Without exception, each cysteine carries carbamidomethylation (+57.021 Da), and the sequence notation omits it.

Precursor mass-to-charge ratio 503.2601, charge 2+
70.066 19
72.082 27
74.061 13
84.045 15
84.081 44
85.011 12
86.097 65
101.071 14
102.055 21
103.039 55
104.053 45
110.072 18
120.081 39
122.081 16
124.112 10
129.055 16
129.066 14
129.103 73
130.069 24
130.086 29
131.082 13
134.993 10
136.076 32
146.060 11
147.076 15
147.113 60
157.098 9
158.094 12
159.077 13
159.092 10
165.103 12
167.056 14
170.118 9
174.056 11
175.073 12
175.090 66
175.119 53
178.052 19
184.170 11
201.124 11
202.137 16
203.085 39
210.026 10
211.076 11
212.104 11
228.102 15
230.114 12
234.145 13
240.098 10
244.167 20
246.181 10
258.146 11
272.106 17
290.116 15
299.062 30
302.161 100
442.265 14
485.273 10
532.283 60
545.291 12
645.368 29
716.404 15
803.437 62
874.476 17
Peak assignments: 74.061 = immonium T, 84.045 = immonium Q-NH3, 86.097 = immonium L/I, 101.071 = immonium Q, 104.053 = immonium M, 158.094 = y1-NH3, 175.090 = a2, 175.119 = y1, 203.085 = b2, 212.104 = int. ASA-H2O, 230.114 = int. ASA, 272.106 = b3-H2O, 290.116 = b3, 532.283 = y4, 645.368 = y5, 716.404 = y6, 803.437 = y7, 874.476 = y8
Hits: {"MASAITQQR": "almost certain"}
Modified residues: none
Mass error: -1.7 ppm
Intensity explained: 37%
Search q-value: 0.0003
Protein match: Carbon catabolite-derepressing protein kinase (SNF1, P06782)
Organism: Saccharomyces cerevisiae
Observed mass: 1004.506 Da
Order taken from the database: T6-Q8

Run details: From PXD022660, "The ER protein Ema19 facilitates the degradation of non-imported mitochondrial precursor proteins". Organisms in this study: Chlamydomonas reinhardtii and Saccharomyces cerevisiae. Experimental condition: material: cell lysate; medium: full medium with 2% glucose; extract: GFP-Trap co-immunoprecipitation, on-bead tryptic digest. The protein sample was treated with trypsin for digestion. Tandem mass spectra were obtained on Q Exactive HF. Processing: isotope clusters collapsed and converted to charge 1; other peaks left as measured.